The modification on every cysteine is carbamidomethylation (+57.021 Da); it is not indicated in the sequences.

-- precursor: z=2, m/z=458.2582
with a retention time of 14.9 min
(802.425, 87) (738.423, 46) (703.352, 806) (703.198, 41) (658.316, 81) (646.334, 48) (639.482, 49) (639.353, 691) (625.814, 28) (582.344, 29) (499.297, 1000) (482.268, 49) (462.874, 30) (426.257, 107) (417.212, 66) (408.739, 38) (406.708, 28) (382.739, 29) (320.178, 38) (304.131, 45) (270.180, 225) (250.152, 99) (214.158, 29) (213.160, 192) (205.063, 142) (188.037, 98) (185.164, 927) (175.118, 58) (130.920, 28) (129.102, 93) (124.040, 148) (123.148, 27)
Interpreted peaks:
175.118 → y1
185.164 → a2
205.063 → internal GM(+15.99)
213.160 → b2
250.152 → y4 2+
270.180 → b3
304.131 → internal VGM(+15.99)
417.212 → b4
426.257 → parent-CH4SO 2+
482.268 → y4-NH3
499.297 → y4
639.353 → y6-CH4SO
646.334 → y5
703.352 → y6
738.423 → y7-CH4SO
802.425 → y7
Sequence: LVGM(+15.99)PAK(+27.99)R (fairly high)
Calculated mass: 914.5008 Da
Explained intensity: 85%
Species: Homo sapiens
Precursor neutral mass: 914.502 Da

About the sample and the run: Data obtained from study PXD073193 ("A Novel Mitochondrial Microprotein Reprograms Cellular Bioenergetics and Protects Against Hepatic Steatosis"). The sample was prepared from Homo sapiens. The sample: extract: immunoprecipitate, in-gel tryptic digest. Enzyme: trypsin. Fragmentation: HCD; instrument: Orbitrap Exploris 480.